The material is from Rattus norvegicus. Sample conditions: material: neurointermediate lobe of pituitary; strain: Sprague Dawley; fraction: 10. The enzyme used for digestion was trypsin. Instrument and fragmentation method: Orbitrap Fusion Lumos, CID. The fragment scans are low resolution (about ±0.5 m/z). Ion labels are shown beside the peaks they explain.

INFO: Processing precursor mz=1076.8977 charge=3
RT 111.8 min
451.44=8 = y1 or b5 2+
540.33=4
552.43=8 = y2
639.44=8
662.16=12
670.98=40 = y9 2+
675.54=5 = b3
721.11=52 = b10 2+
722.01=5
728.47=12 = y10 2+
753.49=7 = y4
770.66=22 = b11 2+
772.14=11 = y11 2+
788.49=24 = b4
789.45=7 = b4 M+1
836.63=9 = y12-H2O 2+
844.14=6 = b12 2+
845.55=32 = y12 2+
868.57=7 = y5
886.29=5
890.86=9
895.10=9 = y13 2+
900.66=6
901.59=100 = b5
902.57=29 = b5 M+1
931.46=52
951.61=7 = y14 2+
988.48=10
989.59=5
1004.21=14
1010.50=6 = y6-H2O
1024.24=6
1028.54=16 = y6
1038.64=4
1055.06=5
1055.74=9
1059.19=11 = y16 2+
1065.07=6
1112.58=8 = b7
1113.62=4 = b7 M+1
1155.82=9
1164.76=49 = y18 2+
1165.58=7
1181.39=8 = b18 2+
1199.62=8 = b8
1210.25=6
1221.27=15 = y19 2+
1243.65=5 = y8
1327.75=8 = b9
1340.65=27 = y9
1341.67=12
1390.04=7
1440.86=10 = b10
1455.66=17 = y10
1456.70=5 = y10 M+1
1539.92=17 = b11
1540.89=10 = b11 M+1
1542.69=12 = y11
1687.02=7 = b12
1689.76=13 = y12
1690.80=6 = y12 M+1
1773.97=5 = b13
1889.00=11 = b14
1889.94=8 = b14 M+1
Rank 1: (tmtpro)-LEQILPNSQLVFSDPSQC(cam)DSNTK(tmtpro)
Probability correct: 99%
Modified residues: a TMTpro tag on the N-terminus, carbamidomethylation on C18 and a TMTpro tag on K23
Molecular formula: C127[13C]14H228N32[15N]4O47S
Calculated monoisotopic mass: 3227.6629 Da
Precursor mass error: +2.6 ppm
Matched intensity: 77%
Bonds covered: 16 of 22
Neutral mass: 3227.671 Da
Residues the ladder does not order: L1-Q3, P6-N7, S16-Q17, S20-N21, T22-K23